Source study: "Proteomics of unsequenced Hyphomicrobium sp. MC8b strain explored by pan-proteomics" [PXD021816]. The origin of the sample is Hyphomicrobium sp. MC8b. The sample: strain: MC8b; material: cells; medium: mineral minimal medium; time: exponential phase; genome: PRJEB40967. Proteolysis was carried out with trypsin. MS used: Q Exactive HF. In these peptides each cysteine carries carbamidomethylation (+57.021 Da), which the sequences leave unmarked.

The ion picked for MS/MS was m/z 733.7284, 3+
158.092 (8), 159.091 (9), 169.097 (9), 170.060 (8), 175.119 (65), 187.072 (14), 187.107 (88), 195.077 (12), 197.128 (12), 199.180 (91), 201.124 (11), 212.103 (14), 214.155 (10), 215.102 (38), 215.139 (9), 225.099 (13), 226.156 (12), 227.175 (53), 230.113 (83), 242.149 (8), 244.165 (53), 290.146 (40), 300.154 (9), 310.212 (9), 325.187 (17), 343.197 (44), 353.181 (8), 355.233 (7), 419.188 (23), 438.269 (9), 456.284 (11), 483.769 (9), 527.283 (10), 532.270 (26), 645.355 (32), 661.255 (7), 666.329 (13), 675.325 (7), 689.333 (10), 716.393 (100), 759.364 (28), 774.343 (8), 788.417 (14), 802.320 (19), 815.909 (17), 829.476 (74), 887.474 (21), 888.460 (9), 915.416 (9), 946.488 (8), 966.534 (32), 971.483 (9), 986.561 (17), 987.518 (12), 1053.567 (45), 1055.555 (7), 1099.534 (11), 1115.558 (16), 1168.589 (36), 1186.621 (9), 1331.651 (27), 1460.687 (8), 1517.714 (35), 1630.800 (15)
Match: LLTQLLGEYDSHLALIEDR, probability 0.99
Theoretical neutral mass: 2198.1583 Da
Mass error: +2.3 ppm
Bonds covered: 16 of 18
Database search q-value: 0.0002
Order not shown by the fragments: T3-Q4
Assignments: 158.09 (y1-NH3), 175.12 (y1), 187.07 (GE internal), 197.13 (LT-H2O internal), 199.18 (a2), 212.10 (TQ-H2O internal), 214.16 (QL-CO internal), 215.14 (LT internal), 225.10 (SH internal), 227.18 (b2), 230.11 (TQ internal), 242.15 (QL internal), 290.15 (y2), 300.15 (LGE internal), 310.21 (b3-H2O), 325.19 (LTQ-H2O internal), 343.20 (LTQ internal), 355.23 (QLL internal), 419.19 (y3), 438.27 (b4-H2O), 456.28 (b4), 483.77 (y8++), 527.28 (y9++), 532.27 (y4), 645.36 (y5), 666.33 (y11++), 716.39 (y6), 759.36 (y13++), 815.91 (y14++), 829.48 (y7), 966.53 (y8), 1053.57 (y9), 1168.59 (y10), 1331.65 (y11), 1460.69 (y12), 1517.71 (y13), 1630.80 (y14)